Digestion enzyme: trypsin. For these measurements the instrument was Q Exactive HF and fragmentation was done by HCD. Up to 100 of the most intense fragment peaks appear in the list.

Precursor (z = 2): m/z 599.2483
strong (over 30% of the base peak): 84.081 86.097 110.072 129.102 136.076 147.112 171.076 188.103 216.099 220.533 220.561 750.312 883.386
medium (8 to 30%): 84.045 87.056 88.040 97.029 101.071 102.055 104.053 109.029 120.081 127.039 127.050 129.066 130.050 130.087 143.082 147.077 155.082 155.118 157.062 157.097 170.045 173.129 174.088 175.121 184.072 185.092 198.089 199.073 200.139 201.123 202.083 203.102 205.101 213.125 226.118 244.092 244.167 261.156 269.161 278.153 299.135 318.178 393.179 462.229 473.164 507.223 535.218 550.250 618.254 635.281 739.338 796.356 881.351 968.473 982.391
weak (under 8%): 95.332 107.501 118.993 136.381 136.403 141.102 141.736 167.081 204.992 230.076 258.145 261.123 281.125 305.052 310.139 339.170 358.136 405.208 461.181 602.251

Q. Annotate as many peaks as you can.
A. 147.112: y1 +K; 278.153: y2 +M; 393.179: y3 +D; 507.223: y4 +N; 635.281: y5 +Q; 750.312: y6 +D; 881.351: y7 +M; 982.391: y8 +T; 216.099: b2 +NT; 129.102: y1-H2O; 130.087: y1-NH3; 261.123: y2-NH3; 618.254: y5-NH3; 198.089: b2-H2O; 199.073: b2-NH3; 299.135: b3-H2O; 87.056: a1; 188.103: a2; 358.136: internal DQN; 473.164: internal DQND; 84.045: immonium Q-NH3; 84.081: immonium K-NH3; 88.040: immonium D; 101.071: immonium Q; 104.053: immonium M

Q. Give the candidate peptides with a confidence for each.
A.
1. NTTMDQNDMK (prob. 99%)

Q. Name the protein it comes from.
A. P-type sodium-transporting ATPase4 (ATP4, A0A143ZZK9), residues 44 to 53.

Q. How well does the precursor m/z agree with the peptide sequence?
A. Since the calculated m/z is 599.2474, the error works out to +1.6 ppm.

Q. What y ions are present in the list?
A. y1, y2, y3, y4, y5, y6, y7 and y8.

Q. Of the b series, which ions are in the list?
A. b2.